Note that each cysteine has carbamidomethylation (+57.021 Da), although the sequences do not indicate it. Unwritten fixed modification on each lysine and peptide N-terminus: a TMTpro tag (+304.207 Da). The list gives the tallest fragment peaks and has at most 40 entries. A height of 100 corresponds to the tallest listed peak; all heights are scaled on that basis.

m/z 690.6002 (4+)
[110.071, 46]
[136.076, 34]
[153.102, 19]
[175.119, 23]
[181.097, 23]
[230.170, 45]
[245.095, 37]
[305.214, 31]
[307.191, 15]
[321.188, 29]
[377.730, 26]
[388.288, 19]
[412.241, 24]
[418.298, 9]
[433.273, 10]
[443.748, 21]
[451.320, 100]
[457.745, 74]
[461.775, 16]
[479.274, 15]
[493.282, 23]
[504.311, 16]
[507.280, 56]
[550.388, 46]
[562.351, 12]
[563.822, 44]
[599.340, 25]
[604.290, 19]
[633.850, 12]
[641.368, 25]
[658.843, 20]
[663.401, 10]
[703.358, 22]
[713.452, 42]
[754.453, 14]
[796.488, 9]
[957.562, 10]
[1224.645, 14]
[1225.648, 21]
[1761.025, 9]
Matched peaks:
451.320	y(1)
550.388	y(2)
713.452	y(3)
479.274	y(5)^2+
433.273	b(1)
504.311	b(2)
641.368	b(3)
321.188	b(3)^2+
754.453	b(4)
377.730	b(4)^2+
457.745	b(5)^2+
507.280	b(6)^2+
563.822	b(7)^2+
599.340	b(8)^2+
796.488	y(4)-CH4SO
633.850	b(9)-H2O^2+
245.095	internal PM[Oxidation]
110.071	imm H
136.076	imm Y
305.214	cleaved tag
Candidate: QAHLCVLASNCDEPM[Oxidation]YVK, 0.99
Theoretical neutral mass: 2758.3738 Da
Precursor mass error: -0.8 ppm
Bonds covered: 12 of 17
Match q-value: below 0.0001
From protein: Small ribosomal subunit protein eS12 (RPS12, P25398)
Protein's organism: Homo sapiens

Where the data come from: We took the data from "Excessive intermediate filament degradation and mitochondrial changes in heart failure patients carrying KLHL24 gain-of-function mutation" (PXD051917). In terms of species, the sample is from Homo sapiens. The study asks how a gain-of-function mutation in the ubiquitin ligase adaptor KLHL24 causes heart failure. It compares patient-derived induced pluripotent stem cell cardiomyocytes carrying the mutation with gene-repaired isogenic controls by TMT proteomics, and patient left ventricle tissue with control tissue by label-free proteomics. The proteins underwent trypsin digestion. Fragmentation was carried out by HCD, with Orbitrap Exploris 480 as the instrument.